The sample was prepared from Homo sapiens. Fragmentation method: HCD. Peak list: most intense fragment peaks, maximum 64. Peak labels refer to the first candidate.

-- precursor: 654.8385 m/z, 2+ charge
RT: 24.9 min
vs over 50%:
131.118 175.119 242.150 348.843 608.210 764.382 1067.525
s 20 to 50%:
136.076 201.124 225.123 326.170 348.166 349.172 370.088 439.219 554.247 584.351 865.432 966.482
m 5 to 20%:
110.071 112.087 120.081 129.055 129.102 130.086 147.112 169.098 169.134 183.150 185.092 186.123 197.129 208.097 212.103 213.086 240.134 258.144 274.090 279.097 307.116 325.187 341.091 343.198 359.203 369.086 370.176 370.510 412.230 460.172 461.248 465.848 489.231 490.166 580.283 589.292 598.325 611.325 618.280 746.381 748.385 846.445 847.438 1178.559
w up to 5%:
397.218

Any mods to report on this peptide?
Negative.

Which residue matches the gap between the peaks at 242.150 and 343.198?
The gap comes to 101.048. The residue that fits is threonine (T), residue mass 101.048.

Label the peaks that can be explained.
y1-H2O (129.10), y1-NH3 (130.09), imm. Y (136.08), y1 (147.11), b2-NH3 (225.12), b2 (242.15), y2-H2O (258.14), DY internal (279.10), b3-H2O (325.19), b3-NH3 (326.17), b3 (343.20), y3 (439.22), PLDY internal (489.23), y4 (554.25), y10-H2O++ (589.29), PLDYE internal (618.28), y6-H2O (746.38), y6 (764.38), y7 (865.43), y8 (966.48), y9 (1067.53), y10-NH3 (1178.56)

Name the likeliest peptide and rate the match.
LQTTTPLDYEK
Chance of being right: 0.99

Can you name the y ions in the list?
y1, y3, y4, y6, y7, y8 and y9.